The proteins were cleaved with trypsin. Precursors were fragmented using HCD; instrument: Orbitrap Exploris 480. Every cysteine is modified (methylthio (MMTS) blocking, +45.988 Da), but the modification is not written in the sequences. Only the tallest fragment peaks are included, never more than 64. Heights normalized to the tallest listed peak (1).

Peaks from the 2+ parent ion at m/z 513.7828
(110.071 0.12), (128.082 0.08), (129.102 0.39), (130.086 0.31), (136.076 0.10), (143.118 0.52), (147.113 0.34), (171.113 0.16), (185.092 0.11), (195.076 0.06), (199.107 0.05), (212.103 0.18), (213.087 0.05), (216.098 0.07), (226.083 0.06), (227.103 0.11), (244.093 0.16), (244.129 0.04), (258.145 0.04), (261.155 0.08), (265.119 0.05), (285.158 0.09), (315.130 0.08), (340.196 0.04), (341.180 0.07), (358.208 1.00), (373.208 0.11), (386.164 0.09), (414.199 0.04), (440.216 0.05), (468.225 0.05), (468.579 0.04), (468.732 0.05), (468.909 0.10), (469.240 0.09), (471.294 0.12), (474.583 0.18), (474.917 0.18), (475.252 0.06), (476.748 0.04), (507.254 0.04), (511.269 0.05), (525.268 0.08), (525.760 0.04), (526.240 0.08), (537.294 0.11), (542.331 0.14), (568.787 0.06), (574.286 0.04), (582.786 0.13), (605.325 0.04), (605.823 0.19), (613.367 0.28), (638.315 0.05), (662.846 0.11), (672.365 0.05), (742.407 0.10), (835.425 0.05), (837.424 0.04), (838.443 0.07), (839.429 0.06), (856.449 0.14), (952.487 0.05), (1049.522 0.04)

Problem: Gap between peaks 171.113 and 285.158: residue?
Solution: Gap: 114.045 | Match: asparagine (N) | Residue mass: 114.043

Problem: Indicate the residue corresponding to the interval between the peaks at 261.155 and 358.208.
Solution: That is a gap of 97.053, so it matches proline (P) (residue mass 97.053).

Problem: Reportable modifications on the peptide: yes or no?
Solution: No.

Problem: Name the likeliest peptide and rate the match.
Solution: GLNEAAIPNK - 99%

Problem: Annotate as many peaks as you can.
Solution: [(129.102, "y1-H2O"), (130.086, "y1-NH3"), (143.118, "a2"), (147.113, "y1"), (171.113, "b2"), (212.103, "internal-PN"), (216.098, "internal-NE-CO"), (226.083, "internal-NE-H2O"), (244.093, "internal-NE"), (244.129, "y2-NH3"), (261.155, "y2"), (285.158, "b3"), (315.130, "internal-NEA"), (340.196, "y3-H2O"), (341.180, "y3-NH3"), (358.208, "y3"), (386.164, "internal-NEAA"), (414.199, "b4"), (471.294, "y4"), (542.331, "y5"), (613.367, "y6"), (742.407, "y7"), (838.443, "y8-H2O"), (839.429, "y8-NH3"), (856.449, "y8")]

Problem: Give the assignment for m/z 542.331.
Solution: The identity of the m/z 542.331 peak is y5: the last 5 residues (AIPNK), charge 1+.

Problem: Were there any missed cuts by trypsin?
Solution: Missed cleavages: none.